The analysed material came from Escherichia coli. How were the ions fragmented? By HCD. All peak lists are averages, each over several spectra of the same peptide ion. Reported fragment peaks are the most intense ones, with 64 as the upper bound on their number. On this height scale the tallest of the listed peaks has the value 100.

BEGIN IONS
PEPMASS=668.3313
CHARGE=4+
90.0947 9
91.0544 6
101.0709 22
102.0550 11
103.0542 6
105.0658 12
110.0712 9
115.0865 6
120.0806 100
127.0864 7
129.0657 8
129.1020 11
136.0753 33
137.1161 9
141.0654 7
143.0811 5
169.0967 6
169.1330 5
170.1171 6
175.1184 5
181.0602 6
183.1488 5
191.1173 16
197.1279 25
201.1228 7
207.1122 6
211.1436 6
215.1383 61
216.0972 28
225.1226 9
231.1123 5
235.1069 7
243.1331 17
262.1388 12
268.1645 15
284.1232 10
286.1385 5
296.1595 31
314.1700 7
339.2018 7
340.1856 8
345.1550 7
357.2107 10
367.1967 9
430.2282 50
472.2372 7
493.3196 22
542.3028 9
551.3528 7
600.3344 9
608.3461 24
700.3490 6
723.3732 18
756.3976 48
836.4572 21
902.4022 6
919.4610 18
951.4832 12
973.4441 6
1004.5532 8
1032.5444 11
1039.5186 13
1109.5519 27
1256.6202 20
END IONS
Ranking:
1. TALAQYRELAAFSQFASDLDDATR[Label:13C(6)15N(4)]: 55%
Ion assignments: imm Q 101.0709 | imm E 102.0550 | imm F 120.0806 | imm Y 136.0753 | b3-H2O+ 268.1645 | internal ELA-H2O 296.1595 | internal ELA 314.1700 | b4-H2O+ 339.2018 | y3-NH3+ 340.1856 | b4+ 357.2107 | y4+ 472.2372 | y6+ 700.3490 | y8+ 902.4022 | b17-H2O++ 919.4610 | y9+ 973.4441